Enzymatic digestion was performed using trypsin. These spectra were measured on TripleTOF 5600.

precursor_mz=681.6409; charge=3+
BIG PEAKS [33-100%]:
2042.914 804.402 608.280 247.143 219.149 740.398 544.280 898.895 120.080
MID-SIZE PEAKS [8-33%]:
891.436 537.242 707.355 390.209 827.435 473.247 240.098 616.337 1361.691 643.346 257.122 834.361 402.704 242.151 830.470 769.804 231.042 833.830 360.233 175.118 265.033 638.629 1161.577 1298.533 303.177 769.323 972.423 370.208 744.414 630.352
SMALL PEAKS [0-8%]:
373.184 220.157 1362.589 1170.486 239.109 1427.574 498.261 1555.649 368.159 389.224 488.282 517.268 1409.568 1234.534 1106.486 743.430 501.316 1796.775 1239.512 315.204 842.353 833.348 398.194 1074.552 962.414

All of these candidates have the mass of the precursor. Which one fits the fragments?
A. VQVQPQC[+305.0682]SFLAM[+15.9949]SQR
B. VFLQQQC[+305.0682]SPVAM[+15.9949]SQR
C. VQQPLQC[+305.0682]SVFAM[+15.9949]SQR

Final answer: B, VFLQQQC[+305.0682]SPVAM[+15.9949]SQR. Matched b and y ions: 6 for A, 21 for B and 6 for C.

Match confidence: probable, 90%
Assigned peaks: {"precursor": 2042.914, "y(7)": 804.402, "y(5)": 608.280, "b(2)": 247.143, "a(2)": 219.149, "y(5)-CH4SO": 544.280, "y(13)^2": 898.895, "F immonium": 120.080, "y(8)": 891.436, "y(4)": 537.242, "y(6)": 707.355, "y(3)": 390.209, "y(8)-CH4SO": 827.435, "y(4)-CH4SO": 473.247, "b(5)": 616.337, "int QQ": 257.122, "y(7)^2": 402.704, "int LQ": 242.151, "y(11)-NH3^2": 769.804, "y(12)-NH3^2": 833.830, "b(3)": 360.233, "y(1)": 175.118, "y(2)": 303.177, "y(11)-H2O^2": 769.323, "y(14)^2": 972.423, "int LQQ": 370.208, "b(6)": 744.414, "y(3)-NH3": 373.184, "y(10)": 1427.574, "y(11)": 1555.649, "b(4)": 488.282, "y(10)-H2O": 1409.568, "y(13)": 1796.775, "b(8)": 1239.512, "y(12)^2": 842.353, "y(12)-H2O^2": 833.348}